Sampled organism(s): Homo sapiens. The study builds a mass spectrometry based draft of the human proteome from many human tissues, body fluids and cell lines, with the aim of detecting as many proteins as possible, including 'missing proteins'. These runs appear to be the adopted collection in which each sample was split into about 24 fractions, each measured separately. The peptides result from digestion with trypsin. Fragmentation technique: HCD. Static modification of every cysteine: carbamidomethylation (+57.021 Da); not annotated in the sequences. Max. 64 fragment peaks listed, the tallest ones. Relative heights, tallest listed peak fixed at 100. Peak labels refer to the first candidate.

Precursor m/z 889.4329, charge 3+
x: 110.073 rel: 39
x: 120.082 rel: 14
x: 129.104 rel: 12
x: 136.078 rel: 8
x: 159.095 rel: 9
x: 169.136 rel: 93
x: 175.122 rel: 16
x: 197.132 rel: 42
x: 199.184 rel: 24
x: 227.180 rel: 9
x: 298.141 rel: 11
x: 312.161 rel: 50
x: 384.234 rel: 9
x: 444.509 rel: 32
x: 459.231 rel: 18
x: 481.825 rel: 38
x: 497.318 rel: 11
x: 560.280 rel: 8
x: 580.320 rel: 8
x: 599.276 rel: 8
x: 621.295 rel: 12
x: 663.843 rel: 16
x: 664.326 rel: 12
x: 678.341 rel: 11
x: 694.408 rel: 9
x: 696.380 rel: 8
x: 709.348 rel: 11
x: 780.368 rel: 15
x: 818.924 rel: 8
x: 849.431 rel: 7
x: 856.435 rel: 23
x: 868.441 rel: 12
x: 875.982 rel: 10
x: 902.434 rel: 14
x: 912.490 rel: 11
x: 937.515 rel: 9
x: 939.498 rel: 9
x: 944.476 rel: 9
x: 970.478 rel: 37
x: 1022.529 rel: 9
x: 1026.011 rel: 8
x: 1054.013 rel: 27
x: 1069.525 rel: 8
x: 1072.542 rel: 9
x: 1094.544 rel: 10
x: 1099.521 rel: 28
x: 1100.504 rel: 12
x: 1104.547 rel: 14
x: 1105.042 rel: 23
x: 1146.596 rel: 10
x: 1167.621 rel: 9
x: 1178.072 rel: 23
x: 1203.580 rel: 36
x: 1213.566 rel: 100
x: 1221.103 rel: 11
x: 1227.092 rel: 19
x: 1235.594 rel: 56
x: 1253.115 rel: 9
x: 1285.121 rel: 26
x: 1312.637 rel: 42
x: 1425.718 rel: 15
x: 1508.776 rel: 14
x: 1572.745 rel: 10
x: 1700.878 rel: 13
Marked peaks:
m/z 175.122: y1+ +R
m/z 580.320: y4+ +EYL
m/z 856.435: y6+ +FE
m/z 970.478: y7+ +N
m/z 1099.521: y8+ +E
m/z 1213.566: y9+ +N
m/z 1312.637: y10+ +V
m/z 1425.718: y11+ +L
m/z 1572.745: y12+ +M(ox)
m/z 1700.878: y13+ +K
m/z 1054.013: y16++ +GYW
m/z 1104.547: y17++ +T
m/z 1178.072: y18++ +F
m/z 1235.594: y19++ +D
m/z 1285.121: y20++ +V
m/z 197.132: b2+ +PV
m/z 312.161: b3+ +D
m/z 459.231: b4+ +F
m/z 560.280: b5+ +T
m/z 780.368: b7+ +GY
m/z 1094.544: b9+ +WK
m/z 621.295: b10++ +M(ox)
m/z 1072.542: y17-CH4SO++
m/z 1227.092: y19-NH3++
m/z 169.136: a2+
m/z 120.082: imm(F)
m/z 136.078: imm(Y)
m/z 159.095: imm(W)
m/z 1105.042: y17++ iso1
Candidate sequences:
* PVDFTGYWKM(ox)LVNENFEEYLR | near certain, 99%
Mods: oxidation on M10
Elemental formula: C124H176N28O36S
Matched intensity: 62%
Bonds covered: 16 of 20
Protein: Retinol-binding protein 1 (RBP1, P09455)
Location: 2-22
Taxon: Homo sapiens
Observed mass: 2665.277 Da
Residues whose order the peaks leave open: G6-Y7, F16-E17, E18-L20